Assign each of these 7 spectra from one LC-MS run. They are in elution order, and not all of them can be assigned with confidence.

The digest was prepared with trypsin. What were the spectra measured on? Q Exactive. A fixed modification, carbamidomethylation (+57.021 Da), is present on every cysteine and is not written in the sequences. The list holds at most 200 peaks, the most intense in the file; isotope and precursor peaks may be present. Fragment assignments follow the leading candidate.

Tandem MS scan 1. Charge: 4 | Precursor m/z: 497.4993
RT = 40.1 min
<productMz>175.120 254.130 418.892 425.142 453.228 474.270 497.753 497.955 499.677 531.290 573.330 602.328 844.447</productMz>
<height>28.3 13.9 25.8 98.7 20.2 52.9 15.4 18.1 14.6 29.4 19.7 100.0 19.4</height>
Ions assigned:
| m/z | ion |
|---|---|
| 175.12 | y1 |
| 425.14 | b4 |
| 531.29 | y4 |
| 602.33 | y5 |
| 844.45 | y7 |
Proposed sequence: HGDDLKNSKM[Oxidation]EIAELNR with an M+1 precursor - 90%
Backbone bonds with an ion: 5 of 16

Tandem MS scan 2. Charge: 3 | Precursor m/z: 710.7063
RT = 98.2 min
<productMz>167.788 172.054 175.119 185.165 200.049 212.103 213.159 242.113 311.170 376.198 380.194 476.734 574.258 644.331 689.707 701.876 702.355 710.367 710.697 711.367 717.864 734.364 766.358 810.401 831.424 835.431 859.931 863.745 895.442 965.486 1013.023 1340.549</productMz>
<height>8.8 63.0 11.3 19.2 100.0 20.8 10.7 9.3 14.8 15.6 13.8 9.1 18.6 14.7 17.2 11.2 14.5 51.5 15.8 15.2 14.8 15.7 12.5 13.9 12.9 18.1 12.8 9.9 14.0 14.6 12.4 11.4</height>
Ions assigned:
| m/z | ion |
|---|---|
| 175.12 | y1 |
| 185.17 | a2 |
| 213.16 | b2 |
| 376.20 | y3 |
| 574.26 | y5-CH4SO |
| 702.36 | y6-CH4SO |
| 734.36 | y13++ |
| 766.36 | y6 |
| 965.49 | b9 |
Proposed sequence: VLQAHISDTSVIVKM[Oxidation]DNSR with an M+1 precursor - 90%
Backbone bonds with an ion: 6 of 18

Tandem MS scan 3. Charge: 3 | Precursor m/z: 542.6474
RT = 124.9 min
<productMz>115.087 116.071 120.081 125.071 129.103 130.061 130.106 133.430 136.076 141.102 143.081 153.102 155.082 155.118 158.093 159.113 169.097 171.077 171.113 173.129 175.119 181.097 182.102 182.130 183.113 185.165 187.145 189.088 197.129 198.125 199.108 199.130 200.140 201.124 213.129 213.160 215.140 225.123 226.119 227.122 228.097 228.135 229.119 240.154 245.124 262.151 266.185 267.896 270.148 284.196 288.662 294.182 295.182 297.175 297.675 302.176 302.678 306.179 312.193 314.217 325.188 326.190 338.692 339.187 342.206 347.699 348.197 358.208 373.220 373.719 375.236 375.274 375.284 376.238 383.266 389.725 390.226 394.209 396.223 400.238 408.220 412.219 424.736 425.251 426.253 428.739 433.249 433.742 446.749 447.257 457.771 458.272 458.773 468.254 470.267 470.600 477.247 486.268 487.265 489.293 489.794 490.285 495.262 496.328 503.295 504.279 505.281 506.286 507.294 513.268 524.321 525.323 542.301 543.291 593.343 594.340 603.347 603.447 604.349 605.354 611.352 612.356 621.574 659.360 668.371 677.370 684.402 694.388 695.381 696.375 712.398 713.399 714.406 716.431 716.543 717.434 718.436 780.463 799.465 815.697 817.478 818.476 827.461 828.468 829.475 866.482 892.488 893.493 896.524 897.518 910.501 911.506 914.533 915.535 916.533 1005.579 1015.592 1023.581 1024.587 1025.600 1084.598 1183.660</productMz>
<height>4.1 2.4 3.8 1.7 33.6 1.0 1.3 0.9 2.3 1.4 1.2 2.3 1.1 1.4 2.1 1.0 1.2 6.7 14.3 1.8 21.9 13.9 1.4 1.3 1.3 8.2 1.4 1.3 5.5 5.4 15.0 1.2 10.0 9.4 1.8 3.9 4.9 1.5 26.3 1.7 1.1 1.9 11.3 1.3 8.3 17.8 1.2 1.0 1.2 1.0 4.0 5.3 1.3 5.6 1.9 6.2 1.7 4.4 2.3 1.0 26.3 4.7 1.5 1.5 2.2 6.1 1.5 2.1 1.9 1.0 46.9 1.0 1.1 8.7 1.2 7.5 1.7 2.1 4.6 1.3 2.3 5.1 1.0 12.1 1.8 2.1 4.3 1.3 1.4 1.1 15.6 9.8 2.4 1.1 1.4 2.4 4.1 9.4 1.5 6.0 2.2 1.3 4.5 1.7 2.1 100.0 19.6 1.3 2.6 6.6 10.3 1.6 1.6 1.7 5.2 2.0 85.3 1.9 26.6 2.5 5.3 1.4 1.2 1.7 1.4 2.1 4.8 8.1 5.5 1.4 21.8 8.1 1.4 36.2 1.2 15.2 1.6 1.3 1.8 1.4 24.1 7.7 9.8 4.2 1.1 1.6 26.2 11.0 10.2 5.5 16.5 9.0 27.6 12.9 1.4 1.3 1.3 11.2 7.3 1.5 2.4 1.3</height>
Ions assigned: -
Proposed sequence: not identified

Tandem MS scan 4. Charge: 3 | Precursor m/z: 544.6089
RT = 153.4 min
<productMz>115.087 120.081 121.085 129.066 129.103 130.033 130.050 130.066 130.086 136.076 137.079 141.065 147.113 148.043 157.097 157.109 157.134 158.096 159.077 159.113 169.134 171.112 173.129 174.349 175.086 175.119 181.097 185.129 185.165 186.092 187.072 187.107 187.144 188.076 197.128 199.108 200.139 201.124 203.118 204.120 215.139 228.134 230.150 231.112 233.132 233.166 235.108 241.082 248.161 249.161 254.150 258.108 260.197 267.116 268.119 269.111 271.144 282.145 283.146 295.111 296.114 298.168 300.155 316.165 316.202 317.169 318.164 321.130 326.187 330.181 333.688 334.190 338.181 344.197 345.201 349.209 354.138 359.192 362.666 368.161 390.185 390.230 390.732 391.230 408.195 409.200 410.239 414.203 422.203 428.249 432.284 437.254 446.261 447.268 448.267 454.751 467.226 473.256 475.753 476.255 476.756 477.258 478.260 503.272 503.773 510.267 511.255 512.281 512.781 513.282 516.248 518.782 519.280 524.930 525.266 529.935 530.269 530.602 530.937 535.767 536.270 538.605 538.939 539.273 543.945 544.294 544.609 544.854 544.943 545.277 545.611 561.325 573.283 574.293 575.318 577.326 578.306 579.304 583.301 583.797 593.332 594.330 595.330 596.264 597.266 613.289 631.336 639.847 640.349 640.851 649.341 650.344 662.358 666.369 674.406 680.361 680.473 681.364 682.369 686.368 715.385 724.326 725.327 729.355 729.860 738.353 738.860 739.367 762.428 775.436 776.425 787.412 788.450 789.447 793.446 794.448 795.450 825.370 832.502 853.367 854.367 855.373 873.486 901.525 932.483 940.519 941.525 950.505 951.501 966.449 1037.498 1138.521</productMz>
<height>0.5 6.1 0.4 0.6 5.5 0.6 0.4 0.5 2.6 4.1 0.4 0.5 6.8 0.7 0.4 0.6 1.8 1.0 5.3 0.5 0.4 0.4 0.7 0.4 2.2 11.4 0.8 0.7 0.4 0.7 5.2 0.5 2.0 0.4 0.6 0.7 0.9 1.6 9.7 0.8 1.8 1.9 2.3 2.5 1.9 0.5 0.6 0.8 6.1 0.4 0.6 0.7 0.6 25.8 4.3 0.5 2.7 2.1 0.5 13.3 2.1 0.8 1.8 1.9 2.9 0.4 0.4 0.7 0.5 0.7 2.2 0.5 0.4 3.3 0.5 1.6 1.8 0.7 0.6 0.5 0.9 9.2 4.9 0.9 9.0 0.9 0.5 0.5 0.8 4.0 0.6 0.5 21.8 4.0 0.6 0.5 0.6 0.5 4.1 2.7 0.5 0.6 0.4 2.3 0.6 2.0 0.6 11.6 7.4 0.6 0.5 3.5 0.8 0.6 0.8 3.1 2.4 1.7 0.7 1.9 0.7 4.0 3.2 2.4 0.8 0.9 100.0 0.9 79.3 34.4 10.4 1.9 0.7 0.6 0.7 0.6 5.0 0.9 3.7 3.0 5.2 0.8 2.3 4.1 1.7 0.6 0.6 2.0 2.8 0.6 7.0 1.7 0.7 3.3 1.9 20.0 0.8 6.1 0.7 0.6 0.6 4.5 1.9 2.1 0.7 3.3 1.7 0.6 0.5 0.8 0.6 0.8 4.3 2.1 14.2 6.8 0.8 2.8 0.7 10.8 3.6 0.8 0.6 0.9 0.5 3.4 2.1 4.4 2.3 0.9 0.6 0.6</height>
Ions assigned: -
Proposed sequence: unknown

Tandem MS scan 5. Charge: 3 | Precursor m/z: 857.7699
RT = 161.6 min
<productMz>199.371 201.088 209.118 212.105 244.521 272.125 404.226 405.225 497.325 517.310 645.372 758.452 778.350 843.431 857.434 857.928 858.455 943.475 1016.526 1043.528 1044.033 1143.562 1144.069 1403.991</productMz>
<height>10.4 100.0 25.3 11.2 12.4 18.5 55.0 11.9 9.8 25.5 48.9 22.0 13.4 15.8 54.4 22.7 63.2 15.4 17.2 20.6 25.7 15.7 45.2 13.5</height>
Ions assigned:
| m/z | ion |
|---|---|
| 201.09 | b2 |
| 272.13 | b3 |
Proposed sequence: AEAEAGSPRPDPREALRAATM[Oxidation]EVK with an M+3 precursor - 35% / anything else - 65%

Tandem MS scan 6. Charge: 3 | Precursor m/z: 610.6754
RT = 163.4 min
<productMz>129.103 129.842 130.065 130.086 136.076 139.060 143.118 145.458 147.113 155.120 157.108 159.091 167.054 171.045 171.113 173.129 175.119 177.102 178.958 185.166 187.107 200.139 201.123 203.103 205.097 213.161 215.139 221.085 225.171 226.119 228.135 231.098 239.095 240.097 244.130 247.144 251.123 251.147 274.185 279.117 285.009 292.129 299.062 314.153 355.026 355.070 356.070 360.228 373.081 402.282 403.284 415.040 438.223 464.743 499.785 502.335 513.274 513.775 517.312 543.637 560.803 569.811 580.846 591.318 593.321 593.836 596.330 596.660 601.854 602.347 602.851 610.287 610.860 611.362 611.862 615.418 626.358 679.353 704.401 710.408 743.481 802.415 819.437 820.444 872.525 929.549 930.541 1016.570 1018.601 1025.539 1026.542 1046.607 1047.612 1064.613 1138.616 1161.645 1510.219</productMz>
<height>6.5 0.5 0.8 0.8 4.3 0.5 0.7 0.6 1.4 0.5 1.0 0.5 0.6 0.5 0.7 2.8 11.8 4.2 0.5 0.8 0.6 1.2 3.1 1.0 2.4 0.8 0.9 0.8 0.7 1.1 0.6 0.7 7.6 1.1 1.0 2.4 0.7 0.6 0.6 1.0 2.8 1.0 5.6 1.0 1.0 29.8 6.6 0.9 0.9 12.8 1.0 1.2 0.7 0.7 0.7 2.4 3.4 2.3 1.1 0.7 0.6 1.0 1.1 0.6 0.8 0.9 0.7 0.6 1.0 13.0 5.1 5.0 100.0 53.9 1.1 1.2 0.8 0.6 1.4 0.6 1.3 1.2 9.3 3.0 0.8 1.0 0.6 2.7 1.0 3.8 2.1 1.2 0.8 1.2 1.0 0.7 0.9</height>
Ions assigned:
| m/z | ion |
|---|---|
| 129.10 | y1-H2O |
| 130.09 | y1-NH3 |
| 147.11 | y1 |
| 173.13 | a2 |
| 201.12 | b2 |
| 314.15 | b3-H2O |
| 464.74 | y8++ |
| 513.27 | y9++ |
| 513.78 | y9++ isotope |
| 543.64 | y14+++ |
| 560.80 | y10-H2O++ |
| 569.81 | y10++ |
| 626.36 | y11++ |
| 704.40 | y6 |
| 1025.54 | y9 |
| 1026.54 | y9 isotope |
| 1138.62 | y10 |
Proposed sequence: LSMFVLLPSHSKDNLK with an M+1 precursor - 85% / anything else - 15%
Backbone bonds with an ion: 7 of 15

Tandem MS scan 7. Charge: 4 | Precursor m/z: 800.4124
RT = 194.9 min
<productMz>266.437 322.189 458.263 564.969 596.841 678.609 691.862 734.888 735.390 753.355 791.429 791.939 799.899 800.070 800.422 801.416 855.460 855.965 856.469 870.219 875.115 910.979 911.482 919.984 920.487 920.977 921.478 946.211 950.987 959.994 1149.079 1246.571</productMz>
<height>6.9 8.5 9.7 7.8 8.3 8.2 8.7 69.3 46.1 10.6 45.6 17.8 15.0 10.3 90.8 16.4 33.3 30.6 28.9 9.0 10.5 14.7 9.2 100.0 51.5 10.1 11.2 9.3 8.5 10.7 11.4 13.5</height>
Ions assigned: -
Proposed sequence: no confident match